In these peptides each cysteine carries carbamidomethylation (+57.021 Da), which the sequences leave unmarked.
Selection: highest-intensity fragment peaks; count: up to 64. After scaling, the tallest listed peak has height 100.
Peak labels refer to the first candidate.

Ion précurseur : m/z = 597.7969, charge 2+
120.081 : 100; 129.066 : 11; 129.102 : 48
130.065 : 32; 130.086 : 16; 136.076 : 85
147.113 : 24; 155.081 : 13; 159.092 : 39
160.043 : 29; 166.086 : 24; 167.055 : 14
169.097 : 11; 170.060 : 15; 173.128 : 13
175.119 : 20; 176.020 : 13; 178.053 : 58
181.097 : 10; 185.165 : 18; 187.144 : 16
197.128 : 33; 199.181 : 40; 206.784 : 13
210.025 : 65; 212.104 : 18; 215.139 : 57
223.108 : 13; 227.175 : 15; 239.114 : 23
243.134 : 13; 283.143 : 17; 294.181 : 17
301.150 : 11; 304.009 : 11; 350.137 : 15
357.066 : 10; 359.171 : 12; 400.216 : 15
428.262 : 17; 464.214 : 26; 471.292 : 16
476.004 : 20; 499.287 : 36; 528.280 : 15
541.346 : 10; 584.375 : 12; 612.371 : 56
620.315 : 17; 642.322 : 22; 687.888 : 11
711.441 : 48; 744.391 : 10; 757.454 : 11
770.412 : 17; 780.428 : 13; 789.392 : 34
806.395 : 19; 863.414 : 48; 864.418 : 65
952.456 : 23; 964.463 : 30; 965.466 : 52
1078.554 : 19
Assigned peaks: 120.081 imm F, 136.076 imm Y, 215.139 a2, 129.102 y1-H2O, 789.392 y6, 147.113 y1, 952.456 y7, 642.322 y5, 294.181 y2, 130.086 y1-NH3, 528.280 y4, 243.134 b2
First choice: EIYFNSFFK
Match probability: 0.99
Modifications: none
Formula: C60H79N11O15
Theoretical neutral mass: 1193.5757 Da
Error: +3.0 ppm
Share of listed intensity explained: 27%
Protein's organism: Homo sapiens
Measured neutral mass: 1193.579 Da
Order taken from the database: E1-I2, S6-F7

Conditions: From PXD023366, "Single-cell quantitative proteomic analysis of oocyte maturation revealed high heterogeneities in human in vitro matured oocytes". The sample was obtained from Homo sapiens. Digestion protease: trypsin. Peptides were fragmented with HCD and the spectra were recorded on Q Exactive HF.